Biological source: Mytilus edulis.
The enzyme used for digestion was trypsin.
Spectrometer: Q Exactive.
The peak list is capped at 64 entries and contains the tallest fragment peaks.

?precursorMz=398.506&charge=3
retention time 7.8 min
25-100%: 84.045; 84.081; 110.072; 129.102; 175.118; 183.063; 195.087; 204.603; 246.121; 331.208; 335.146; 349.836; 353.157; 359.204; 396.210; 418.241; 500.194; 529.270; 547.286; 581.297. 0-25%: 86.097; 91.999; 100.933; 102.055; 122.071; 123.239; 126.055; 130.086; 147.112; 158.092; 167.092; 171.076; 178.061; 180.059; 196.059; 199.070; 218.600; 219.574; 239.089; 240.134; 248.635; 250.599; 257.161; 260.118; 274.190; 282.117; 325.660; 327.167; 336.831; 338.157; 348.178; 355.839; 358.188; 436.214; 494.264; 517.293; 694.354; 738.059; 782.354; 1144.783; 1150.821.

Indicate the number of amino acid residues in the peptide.
The peptide has 11 residues.

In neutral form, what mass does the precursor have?
The value is 1192.496 Da, the product of (m/z − 1.00728) and 3.

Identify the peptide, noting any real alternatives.
GHSAM[+15.9949]M[+15.9949]ESGVR
ID confidence: 99%
Competing matches: -

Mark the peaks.
y4	418.24
y1	175.12
y3	331.21
b5	500.19
b2	195.09
y5	547.29
imm H	110.07
y5-H2O	529.27
b4	353.16
imm E-H2O	84.05
b4-H2O	335.15
b5++	250.60
imm E	102.06
y1-NH3	158.09
a2	167.09
y2	274.19
b3	282.12
y2-NH3	257.16

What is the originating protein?
DOCK1 (MEDL_5151, A0A8S3Q3G7), residues 523 to 533.

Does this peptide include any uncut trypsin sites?
Count: 0.